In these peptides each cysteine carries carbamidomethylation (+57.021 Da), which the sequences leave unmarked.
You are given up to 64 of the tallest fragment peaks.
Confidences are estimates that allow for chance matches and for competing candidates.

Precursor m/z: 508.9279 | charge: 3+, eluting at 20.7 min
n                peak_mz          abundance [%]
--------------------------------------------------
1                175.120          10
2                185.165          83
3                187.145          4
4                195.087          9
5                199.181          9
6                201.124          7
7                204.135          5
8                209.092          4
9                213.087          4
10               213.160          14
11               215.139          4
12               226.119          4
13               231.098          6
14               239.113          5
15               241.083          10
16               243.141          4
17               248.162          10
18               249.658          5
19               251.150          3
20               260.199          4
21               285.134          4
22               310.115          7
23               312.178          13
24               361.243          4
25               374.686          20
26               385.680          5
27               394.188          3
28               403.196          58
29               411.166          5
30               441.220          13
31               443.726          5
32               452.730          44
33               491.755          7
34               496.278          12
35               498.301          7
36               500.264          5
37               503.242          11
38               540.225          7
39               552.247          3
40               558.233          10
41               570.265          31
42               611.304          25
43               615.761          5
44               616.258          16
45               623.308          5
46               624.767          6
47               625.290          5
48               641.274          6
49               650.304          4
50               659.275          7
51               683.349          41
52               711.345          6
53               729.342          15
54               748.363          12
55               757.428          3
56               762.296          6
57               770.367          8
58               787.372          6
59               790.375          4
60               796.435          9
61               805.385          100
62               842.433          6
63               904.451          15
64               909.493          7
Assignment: NKEEDILLEEHR (confidence 99%)
Elemental formula: C64H105N19O24; Calculated monoisotopic mass: 1523.7580 Da; Precursor error: +2.5 ppm; Bonds covered: 7 of 11; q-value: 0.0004; Observed mass: 1523.762 Da; Residues the ladder does not order: N1-D5
Annotation:
175.120 → y1
226.119 → b2-NH3
312.178 → y2
441.220 → y3
552.247 → y4-H2O
570.265 → y4
616.258 → b5
683.349 → y5
729.342 → b6
796.435 → y6
842.433 → b7

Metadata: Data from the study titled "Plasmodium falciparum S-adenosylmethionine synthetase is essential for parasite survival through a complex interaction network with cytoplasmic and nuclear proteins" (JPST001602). The sample: organism: Plasmodium falciparum; strain: NF54; extract: streptavidin pull-down of biotinylated proteins; method: nanoLC-MS/MS Orbitrap Exploris 480 DDA positive mode. Proteins were subjected to digestion with trypsin. The method of fragmentation was HCD.